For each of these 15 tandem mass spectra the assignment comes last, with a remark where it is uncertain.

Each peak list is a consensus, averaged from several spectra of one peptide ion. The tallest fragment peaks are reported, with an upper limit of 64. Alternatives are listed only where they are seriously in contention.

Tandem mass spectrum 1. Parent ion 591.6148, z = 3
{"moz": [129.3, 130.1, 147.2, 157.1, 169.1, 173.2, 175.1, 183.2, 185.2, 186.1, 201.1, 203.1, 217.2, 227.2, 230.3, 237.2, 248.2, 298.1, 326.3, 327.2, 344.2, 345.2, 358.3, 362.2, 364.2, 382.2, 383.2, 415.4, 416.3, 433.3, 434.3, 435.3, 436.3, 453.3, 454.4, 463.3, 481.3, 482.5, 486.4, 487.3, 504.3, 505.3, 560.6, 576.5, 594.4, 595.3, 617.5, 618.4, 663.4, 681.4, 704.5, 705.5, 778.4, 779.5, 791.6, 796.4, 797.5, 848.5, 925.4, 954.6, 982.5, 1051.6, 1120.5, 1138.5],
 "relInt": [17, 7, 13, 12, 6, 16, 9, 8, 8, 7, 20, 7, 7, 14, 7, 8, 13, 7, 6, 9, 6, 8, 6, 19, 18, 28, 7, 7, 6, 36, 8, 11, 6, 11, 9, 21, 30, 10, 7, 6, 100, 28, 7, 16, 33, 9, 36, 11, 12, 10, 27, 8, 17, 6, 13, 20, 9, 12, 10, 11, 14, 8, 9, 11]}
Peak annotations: {"y5": 504.3, "y6": 617.5, "y4": 433.3, "b5": 594.4, "b4": 481.3, "b3": 382.2, "y5 isotope": 505.3, "y7": 704.5, "b8^2+ or b4-H2O": 463.3, "b7": 796.4, "y3": 362.2, "b3-H2O": 364.2, "b7-H2O": 778.4, "b2-H2O": 227.2, "b9": 982.5, "y2": 248.2, "y8": 791.6, "y1": 147.2, "b6-H2O": 663.4, "y9": 848.5, "y6 isotope": 618.4, "a4": 453.3, "b11-H2O": 1138.5, "b8": 925.4, "b6": 681.4, "b4 isotope": 482.5, "b5 isotope": 595.3, "b7 isotope": 797.5, "b10-H2O": 1051.6, "y4 isotope": 434.3, "y7 isotope": 705.5, "y3-NH3": 345.2, "b3 isotope": 383.2, "y5-H2O": 486.4, "y4-H2O": 415.4, "y2-H2O": 230.3, "y3-H2O": 344.2, "b7-H2O isotope": 779.5}
Putative IDs: {"EDHVLSDEGSSLAANTK": 0.99}
Explained intensity: 73%

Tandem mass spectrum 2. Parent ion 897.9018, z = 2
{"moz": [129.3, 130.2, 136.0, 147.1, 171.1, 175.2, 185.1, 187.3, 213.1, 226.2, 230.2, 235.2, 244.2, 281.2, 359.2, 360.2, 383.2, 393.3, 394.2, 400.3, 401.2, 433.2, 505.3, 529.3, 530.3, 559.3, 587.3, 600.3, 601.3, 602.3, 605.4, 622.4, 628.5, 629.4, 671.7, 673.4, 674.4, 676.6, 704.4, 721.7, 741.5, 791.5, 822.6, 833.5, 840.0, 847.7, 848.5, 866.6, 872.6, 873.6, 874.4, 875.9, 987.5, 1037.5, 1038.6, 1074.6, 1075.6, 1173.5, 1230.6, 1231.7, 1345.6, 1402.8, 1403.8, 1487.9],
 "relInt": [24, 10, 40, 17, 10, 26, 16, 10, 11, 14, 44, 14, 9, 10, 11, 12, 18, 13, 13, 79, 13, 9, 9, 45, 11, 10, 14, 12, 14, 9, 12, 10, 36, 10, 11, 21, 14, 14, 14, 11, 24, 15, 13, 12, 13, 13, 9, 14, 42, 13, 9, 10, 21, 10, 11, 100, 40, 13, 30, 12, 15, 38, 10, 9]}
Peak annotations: {"y9": 1074.6, "y3": 400.3, "y4": 529.3, "b2": 230.2, "y7": 872.6, "y9 isotope": 1075.6, "imm Y": 136.0, "y13": 1402.8, "y5": 628.5, "y11": 1230.6, "y1": 175.2, "y6": 741.5, "y8": 987.5, "y12^2+": 673.4, "y3-NH3": 383.2, "y12": 1345.6, "b7-NH3": 704.4, "y10^2+": 587.3, "b3": 393.3, "y3 isotope": 401.2, "y10": 1173.5, "y7 isotope": 873.6, "y11 isotope": 1231.7, "b6-NH3": 605.4, "y4 isotope": 530.3, "b2-NH3": 213.1, "b6": 622.4, "y13 isotope": 1403.8, "y5 isotope": 629.4, "b4-NH3": 433.2}
Putative IDs: {"DNYGDGVSDMIVEPQR": 0.99}
Explained intensity: 65%

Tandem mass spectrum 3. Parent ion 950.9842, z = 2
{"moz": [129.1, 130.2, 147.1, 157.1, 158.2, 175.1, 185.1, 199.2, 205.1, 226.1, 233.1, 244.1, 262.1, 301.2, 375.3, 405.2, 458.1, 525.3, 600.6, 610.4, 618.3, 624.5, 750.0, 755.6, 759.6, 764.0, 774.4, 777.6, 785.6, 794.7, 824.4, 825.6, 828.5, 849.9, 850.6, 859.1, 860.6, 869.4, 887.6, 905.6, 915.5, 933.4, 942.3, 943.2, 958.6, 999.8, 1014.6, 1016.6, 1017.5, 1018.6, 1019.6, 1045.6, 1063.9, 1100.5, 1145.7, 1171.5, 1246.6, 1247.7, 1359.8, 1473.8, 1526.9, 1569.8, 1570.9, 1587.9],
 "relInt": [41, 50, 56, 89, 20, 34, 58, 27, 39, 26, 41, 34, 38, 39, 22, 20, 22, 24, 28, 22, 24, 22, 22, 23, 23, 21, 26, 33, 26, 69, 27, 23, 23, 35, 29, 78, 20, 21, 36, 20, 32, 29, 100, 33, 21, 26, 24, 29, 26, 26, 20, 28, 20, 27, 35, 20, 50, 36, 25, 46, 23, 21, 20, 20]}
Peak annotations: {"precursor-H2O^2+": 942.3, "a2": 157.1, "y15^2+": 859.1, "y14^2+": 794.7, "b2": 185.1, "y1": 147.1, "y10": 1246.6, "y13": 1473.8, "y1-H2O": 129.1, "y2": 262.1, "y7": 887.6, "y10 isotope": 1247.7, "y9": 1145.7, "y2-H2O": 244.1, "y16^2+": 915.5, "y8": 1016.6, "y6": 774.4, "y14-H2O^2+": 785.6, "y11": 1359.8, "b6-NH3": 525.3, "y5": 618.3, "b10": 1014.6, "y3": 375.3, "b14^2+": 764.0, "y7-H2O": 869.4, "y14-H2O": 1569.8, "y14-H2O isotope": 1570.9, "y14": 1587.9}
Putative IDs: {"ALENGGLTEELRNELDK": 0.99}
Explained intensity: 53%

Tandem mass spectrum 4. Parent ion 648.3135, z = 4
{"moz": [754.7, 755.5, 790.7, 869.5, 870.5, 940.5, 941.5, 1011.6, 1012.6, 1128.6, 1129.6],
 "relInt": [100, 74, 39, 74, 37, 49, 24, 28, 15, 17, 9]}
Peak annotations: {"y6 or b14^2+": 754.7, "y7": 869.5, "y8": 940.5, "b15^2+": 790.7, "y7 isotope": 870.5, "y9": 1011.6, "y8 isotope": 941.5, "y9 isotope": 1012.6}
Putative IDs: {"AHTPTIHLYSSNDAAAADFFDLGR": 0.60, "none of these": 0.40}

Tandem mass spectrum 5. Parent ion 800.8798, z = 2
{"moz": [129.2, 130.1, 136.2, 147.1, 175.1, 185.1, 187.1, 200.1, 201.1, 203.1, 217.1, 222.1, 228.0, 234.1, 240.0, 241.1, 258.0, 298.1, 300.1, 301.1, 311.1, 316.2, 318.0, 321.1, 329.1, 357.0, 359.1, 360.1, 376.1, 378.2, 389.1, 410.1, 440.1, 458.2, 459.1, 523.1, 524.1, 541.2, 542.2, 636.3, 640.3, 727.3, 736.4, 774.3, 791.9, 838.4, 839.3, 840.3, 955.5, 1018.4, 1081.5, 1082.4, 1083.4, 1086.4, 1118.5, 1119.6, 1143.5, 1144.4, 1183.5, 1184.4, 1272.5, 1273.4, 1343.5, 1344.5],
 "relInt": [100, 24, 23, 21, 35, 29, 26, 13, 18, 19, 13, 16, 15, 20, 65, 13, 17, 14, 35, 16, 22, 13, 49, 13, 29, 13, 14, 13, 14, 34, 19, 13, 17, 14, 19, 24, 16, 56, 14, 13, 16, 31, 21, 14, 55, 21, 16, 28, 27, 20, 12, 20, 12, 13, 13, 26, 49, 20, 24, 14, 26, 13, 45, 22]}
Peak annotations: {"y1-H2O": 129.2, "b2-H2O": 240.0, "y5": 541.2, "precursor-H2O^2+": 791.9, "y11": 1143.5, "y13": 1343.5, "y4": 378.2, "y7": 727.3, "b3": 329.1, "y8": 840.3, "y9": 955.5, "y12": 1272.5, "imm Y": 136.2, "b3-H2O": 311.1, "y13 isotope": 1344.5, "y1": 147.1, "y14^2+": 736.4, "y2": 234.1, "y11 isotope": 1144.4, "b4-H2O": 440.1, "b2": 258.0, "y6": 640.3, "b4": 458.2, "y5 isotope": 542.2, "y3": 321.1, "y12 isotope": 1273.4, "y10": 1086.4, "y2-NH3": 217.1}
Putative IDs: {"EKAEGMDLSVYGSSK": 0.99}
Explained intensity: 55%

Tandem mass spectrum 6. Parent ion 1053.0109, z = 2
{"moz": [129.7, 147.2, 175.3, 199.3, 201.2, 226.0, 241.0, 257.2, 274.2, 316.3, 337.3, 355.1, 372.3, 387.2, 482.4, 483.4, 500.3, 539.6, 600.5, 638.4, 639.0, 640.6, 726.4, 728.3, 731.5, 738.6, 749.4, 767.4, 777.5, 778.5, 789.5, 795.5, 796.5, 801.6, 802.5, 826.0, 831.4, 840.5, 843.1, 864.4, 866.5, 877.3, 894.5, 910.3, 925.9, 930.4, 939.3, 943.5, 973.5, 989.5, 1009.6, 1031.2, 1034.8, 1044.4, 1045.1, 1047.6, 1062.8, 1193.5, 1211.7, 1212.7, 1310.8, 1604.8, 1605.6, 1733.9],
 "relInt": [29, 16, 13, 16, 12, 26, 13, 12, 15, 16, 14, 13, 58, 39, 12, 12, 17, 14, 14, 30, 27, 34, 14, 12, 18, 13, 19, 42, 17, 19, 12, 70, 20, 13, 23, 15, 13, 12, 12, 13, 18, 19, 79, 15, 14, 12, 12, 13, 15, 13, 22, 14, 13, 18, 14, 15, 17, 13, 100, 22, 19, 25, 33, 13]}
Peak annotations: {"y11": 1211.7, "b8": 894.5, "b7": 795.5, "y3": 372.3, "a7": 767.4, "b15": 1605.6, "y11 isotope": 1212.7, "b7 isotope": 796.5, "y12": 1310.8, "precursor-H2O^2+": 1044.4, "a8": 866.5, "y4": 500.3, "b7-H2O": 777.5, "y1": 147.2, "b9-H2O": 973.5, "b16": 1733.9, "y7": 801.6, "y8": 930.4, "y4-NH3": 483.4, "y4-H2O": 482.4, "a2": 201.2, "y2-H2O": 257.2}
Putative IDs: {"EVEENGHVPALETEAQPQK": 0.99}
Explained intensity: 46%

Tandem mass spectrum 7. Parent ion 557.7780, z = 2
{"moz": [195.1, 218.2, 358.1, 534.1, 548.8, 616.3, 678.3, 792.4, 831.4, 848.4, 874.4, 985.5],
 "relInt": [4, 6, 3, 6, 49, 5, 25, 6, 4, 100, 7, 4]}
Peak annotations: {"y8": 848.4, "precursor-H2O^2+": 548.8, "y6": 678.3, "b5-H2O": 534.1, "y9": 985.5, "y8-NH3": 831.4, "y3-NH3": 358.1}
Putative IDs: {"EHGLDTSSLR": 0.90}
Explained intensity: 88%

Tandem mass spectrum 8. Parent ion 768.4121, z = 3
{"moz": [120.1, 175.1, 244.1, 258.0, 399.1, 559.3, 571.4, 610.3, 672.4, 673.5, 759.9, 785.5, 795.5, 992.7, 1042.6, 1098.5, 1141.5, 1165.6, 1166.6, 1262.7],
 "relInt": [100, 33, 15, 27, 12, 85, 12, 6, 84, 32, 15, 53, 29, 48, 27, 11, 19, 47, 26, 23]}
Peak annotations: {"imm F": 120.1, "y5": 559.3, "y6": 672.4, "y7": 785.5, "y17^2+": 992.7, "y1": 175.1, "y6 isotope": 673.5, "y9": 1042.6, "y11": 1262.7, "b13^2+": 759.9, "b4-H2O": 399.1, "b10": 1098.5}
Putative IDs: {"ATFPM(ox)IHNLGYQELLSALIR": 0.90}
Explained intensity: 74%

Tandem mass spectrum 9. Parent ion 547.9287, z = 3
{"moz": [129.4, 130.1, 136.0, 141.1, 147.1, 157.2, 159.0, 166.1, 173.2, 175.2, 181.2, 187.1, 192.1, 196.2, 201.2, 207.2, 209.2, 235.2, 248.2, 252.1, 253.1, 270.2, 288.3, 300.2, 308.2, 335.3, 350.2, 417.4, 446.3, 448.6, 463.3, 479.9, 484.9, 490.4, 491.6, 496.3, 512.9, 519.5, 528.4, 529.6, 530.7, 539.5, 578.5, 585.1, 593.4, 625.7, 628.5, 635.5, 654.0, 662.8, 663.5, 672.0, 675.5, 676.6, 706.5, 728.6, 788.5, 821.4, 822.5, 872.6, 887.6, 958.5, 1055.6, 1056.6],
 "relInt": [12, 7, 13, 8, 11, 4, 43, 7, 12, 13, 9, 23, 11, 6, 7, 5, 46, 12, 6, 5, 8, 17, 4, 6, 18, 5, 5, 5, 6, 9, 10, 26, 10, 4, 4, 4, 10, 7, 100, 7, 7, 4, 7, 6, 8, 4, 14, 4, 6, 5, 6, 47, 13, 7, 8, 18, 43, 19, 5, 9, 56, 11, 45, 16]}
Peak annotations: {"y9^2+": 528.4, "y12^2+": 672.0, "y9": 1055.6, "a2": 159.0, "y8^2+": 479.9, "b2": 187.1, "y7 or b8": 821.4, "y13^2+": 728.6, "y9 isotope": 1056.6, "y11^2+": 628.5, "y8": 958.5, "y1": 147.1, "y4": 463.3, "y12^3+": 448.6, "y6": 706.5, "y9-H2O^2+": 519.5, "y1-NH3": 130.1, "y5": 578.5, "y10^2+": 585.1, "b3": 300.2, "y2": 248.2, "y3": 335.3}
Putative IDs: {"DALSSLPHDQDQSTK": 0.99}
Explained intensity: 50%

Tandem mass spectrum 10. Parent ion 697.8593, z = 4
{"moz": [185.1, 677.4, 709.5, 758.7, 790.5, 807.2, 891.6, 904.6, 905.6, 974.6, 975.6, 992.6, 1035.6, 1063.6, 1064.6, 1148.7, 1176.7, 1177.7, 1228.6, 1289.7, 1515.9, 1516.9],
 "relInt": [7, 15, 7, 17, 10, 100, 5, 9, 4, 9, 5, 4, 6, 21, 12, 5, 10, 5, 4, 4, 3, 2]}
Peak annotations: {"y16^2+": 807.2, "b9": 1063.6, "y15^2+": 758.7, "b5": 677.4, "b9 isotope": 1064.6, "b6": 790.5, "b10": 1176.7, "b8-H2O": 974.6, "y8": 904.6, "a9": 1035.6, "a10": 1148.7, "b7": 891.6, "b8": 992.6, "y8 isotope": 905.6, "y13": 1289.7, "y15": 1515.9, "y15 isotope": 1516.9}
Putative IDs: {"DRYLELTTALPPEGGASLYGLGEHTK": 0.90}
Explained intensity: 89%

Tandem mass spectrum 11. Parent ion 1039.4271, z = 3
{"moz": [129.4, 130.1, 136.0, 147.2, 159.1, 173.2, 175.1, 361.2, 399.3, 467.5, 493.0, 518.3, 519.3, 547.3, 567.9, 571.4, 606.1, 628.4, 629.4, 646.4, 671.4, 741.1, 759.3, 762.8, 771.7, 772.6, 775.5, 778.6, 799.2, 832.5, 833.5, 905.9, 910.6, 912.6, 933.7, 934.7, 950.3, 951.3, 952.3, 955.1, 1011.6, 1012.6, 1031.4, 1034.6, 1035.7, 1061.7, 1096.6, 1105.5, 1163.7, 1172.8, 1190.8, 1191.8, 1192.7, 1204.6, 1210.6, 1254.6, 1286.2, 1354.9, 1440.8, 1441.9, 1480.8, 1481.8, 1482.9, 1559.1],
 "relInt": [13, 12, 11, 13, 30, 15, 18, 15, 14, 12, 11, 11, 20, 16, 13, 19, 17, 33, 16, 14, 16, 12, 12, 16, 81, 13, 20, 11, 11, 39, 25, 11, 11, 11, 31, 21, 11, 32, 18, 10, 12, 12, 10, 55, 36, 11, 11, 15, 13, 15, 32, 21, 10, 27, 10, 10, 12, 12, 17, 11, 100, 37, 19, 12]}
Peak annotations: {"y10": 1034.6, "y8": 832.5, "y10 isotope": 1035.7, "y6": 628.4, "y12": 1190.8, "y9": 933.7, "y8 isotope": 833.5, "y9 isotope": 934.7, "y12 isotope": 1191.8, "y7": 775.5, "a5 or y15^3+": 519.3, "y5": 571.4, "y1": 175.1, "y14": 1440.8, "b5": 547.3, "y6 isotope": 629.4, "b4": 361.2, "y3": 399.3, "b6": 646.4, "y9^2+": 467.5, "y14 isotope": 1441.9, "y20^2+": 1061.7, "y15^2+": 778.6, "b17-H2O^2+": 955.1}
Putative IDs: {"ASSDWVM(ox)DSM(ox)M(ox)NGTDSYGVTTGFGATSHR": 0.98}
Explained intensity: 41%

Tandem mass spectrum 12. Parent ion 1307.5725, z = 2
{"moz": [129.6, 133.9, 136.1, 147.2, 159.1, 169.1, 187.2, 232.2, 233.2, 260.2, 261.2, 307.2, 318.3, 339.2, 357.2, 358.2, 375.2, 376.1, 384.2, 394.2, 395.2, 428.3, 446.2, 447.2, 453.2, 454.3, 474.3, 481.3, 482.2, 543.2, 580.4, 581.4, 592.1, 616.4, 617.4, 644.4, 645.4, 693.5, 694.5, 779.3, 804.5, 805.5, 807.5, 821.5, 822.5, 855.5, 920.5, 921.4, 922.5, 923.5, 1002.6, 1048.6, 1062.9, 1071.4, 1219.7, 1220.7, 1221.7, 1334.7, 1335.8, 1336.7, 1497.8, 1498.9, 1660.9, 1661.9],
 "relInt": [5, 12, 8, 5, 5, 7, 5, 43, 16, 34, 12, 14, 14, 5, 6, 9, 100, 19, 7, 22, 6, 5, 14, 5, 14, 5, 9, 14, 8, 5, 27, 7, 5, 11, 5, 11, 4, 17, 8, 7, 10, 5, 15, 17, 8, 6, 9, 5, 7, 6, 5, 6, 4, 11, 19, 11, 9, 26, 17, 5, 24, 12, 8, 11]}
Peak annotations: {"b3": 375.2, "a2": 232.2, "b2": 260.2, "y4": 580.4, "y11": 1334.7, "y12": 1497.8, "y3": 394.2, "y10": 1219.7, "b3 isotope": 376.1, "y6": 821.5, "y5": 693.5, "y11 isotope": 1335.8, "y2": 307.2, "a4": 446.2, "y12 isotope": 1498.9, "y10 isotope": 1220.7, "y13 isotope": 1661.9, "y17^2+": 1071.4, "y6-NH3": 804.5, "y7": 920.5, "b3-NH3": 358.2, "b4": 474.3, "y5 isotope": 694.5, "y13": 1660.9, "imm Y": 136.1, "y6 isotope": 822.5, "y4 isotope": 581.4, "b3-H2O": 357.2, "y3 isotope": 395.2, "y8": 1048.6, "y1": 147.2, "y7 isotope": 921.4, "y6-NH3 isotope": 805.5, "imm W": 159.1, "a5": 543.2}
Putative IDs: {"C(cam)VDVPYGYYYN(deam)GNQVQLWSC(cam)K": 0.90, "C(cam)VDVPYGYYYNGN(deam)QVQLWSC(cam)K": 0.05}
Localization is not certain.
Explained intensity: 70%

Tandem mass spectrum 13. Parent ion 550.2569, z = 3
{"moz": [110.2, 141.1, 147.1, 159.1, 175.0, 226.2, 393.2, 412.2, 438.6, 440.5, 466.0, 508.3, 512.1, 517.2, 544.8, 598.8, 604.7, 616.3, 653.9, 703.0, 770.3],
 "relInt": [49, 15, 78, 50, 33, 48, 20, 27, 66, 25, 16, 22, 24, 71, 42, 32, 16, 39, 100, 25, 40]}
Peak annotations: {"b12^2+": 653.9, "y1": 147.1, "b9^2+": 517.2, "a2": 159.1, "imm H": 110.2, "y2-H2O": 226.2, "y6": 616.3, "y11^2+": 598.8, "b13^2+": 703.0, "y14^3+": 512.1, "b9-H2O^2+": 508.3, "b11^3+": 393.2}
Putative IDs: {"DAEHVSQHEGSEVPK": 0.90}
Explained intensity: 67%

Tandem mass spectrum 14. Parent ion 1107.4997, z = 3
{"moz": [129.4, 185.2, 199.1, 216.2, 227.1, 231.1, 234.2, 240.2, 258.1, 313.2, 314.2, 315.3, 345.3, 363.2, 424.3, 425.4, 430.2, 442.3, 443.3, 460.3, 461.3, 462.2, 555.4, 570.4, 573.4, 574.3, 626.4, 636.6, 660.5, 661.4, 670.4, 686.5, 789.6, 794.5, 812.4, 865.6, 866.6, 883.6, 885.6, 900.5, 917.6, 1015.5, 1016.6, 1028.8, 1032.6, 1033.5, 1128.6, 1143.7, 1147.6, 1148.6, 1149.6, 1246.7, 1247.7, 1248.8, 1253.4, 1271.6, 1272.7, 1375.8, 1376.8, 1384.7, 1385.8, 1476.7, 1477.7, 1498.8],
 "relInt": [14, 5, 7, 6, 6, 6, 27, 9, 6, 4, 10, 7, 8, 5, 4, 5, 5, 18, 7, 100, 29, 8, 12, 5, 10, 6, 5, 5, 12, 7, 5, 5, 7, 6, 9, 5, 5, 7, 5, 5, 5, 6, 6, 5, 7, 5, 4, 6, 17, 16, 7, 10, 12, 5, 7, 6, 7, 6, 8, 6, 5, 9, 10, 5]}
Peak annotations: {"y4": 460.3, "y4 isotope": 461.3, "y2": 234.2, "y20^2+": 1147.6, "y10": 1148.6, "y5-H2O": 555.4, "y11": 1247.7, "y6": 660.5, "y5": 573.4, "y13": 1477.7, "b2-H2O": 240.2, "b7": 812.4, "y3-H2O": 345.3, "y12": 1376.8, "y10 isotope": 1149.6, "b8": 883.6, "y2-H2O": 216.2, "y9-H2O": 1015.5, "b13": 1384.7, "b2": 258.1, "b12": 1271.6, "b7-H2O": 794.5, "b13 isotope": 1385.8, "y3": 363.2, "y8-H2O": 900.5, "b8-H2O": 865.6, "b5": 570.4, "y11 isotope": 1248.8, "b4-H2O": 424.3}
Putative IDs: {"EKPSQEIAGSDELLDC(cam)ATEVDDQ(deam)ESLPESK": 0.99}
Explained intensity: 61%

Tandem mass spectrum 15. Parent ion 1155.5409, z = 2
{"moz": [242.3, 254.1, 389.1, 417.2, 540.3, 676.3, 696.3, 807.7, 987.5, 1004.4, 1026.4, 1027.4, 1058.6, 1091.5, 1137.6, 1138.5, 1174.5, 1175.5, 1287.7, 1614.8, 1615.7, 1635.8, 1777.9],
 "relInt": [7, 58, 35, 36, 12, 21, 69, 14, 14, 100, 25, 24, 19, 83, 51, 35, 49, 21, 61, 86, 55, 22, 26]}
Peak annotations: {"y12": 1004.4, "y18": 1614.8, "b7": 696.3, "y15": 1287.7, "y18 isotope": 1615.7, "y14": 1174.5, "y19": 1777.9, "y14 isotope": 1175.5, "y8": 676.3, "y13-NH3": 1058.6, "y12-NH3": 987.5, "y18^2+": 807.7}
Putative IDs: {"AHAPGVYPDDLVAGPSSSGGAGGDR": 0.90}
Explained intensity: 58%

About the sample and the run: In terms of species, the sample is from Zea mays. Fragmentation used: HCD. Expect fragment mass errors of up to 0.5 m/z.